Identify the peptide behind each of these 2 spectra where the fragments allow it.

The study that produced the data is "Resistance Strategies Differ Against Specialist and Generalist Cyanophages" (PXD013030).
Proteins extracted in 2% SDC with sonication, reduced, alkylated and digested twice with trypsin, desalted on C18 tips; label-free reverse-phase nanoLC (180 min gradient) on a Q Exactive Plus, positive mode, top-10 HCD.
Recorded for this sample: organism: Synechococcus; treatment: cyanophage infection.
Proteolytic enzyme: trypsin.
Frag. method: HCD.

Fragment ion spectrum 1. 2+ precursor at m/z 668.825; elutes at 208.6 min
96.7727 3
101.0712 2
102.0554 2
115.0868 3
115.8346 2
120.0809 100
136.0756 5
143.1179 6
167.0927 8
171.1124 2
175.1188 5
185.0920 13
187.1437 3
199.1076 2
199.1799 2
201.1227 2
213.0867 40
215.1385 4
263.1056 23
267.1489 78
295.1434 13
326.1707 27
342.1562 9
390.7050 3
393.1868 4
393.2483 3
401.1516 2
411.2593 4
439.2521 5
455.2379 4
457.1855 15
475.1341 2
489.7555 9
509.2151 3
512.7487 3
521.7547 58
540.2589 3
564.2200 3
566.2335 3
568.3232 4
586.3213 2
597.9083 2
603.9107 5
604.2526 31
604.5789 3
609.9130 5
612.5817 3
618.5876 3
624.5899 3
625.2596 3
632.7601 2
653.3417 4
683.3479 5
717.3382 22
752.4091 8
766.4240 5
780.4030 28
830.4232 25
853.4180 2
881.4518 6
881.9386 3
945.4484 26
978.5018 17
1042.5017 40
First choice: FFPDLLFH(cam)PM(ox) (0.75) or FFPDLLFH(cam)P(ox)M (0.15)
Observed mass: 1335.635 Da
Matched peaks (top candidate): 120.08 is imm(F); 267.15 is a2; 521.75 is y8 2+; 1042.50 is y8; 213.09 is internal-PD; 604.25 is y4; 780.40 is internal-PDLLFH(cam); 326.17 is internal-PDL; 945.45 is y7; 830.42 is y6; 263.11 is y2; 717.34 is y5; 978.50 is y8-CH4SO; 457.19 is y3; 185.09 is internal-PD-CO; 295.14 is b2; 342.16 is internal-FH(cam); 489.76 is y8-CH4SO 2+; 881.45 is y7-CH4SO; 439.25 is internal-PDLL; 766.42 is y6-CH4SO; 653.34 is y5-CH4SO; 568.32 is internal-LLFH(cam); 455.24 is internal-LFH(cam); 393.19 is y3-CH4SO; 540.26 is y4-CH4SO; 512.75 is y8-H2O 2+; 102.06 is y1-CH4SO; 586.32 is internal-PDLLF; 199.11 is y2-CH4SO

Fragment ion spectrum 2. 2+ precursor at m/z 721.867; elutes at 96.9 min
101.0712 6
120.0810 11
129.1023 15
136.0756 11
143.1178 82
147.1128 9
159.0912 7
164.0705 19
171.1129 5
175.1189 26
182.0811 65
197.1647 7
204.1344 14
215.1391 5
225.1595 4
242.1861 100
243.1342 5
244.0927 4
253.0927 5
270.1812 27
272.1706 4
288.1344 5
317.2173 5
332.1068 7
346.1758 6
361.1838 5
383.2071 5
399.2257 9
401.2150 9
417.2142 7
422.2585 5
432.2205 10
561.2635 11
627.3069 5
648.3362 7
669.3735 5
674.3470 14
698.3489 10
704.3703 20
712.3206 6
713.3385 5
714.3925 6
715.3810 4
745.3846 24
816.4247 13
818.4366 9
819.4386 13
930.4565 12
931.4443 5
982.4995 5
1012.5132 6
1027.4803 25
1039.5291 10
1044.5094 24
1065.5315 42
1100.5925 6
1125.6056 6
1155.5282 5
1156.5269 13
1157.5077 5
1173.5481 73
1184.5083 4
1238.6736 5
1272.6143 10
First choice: (cam)-LVENNAALEAADR (0.80)
Observed mass: 1441.719 Da
Matched peaks: 242.19 is a2; 143.12 is a1; 1173.55 is y11; 1065.53 is b10-NH3; 270.18 is b2; 175.12 is y1; 1027.48 is y10-NH3; 1044.51 is y10; 745.38 is y7; 674.35 is y6; 816.42 is y8; 1156.53 is y11-NH3; 930.46 is y9; 561.26 is y5; 1272.61 is y12; 432.22 is y4; 698.35 is b6; 399.23 is b3; 171.11 is b1; 1155.53 is y11-H2O; 627.31 is b5; 361.18 is y3; 215.14 is internal-LE-CO; 243.13 is internal-LE; 244.09 is internal-EN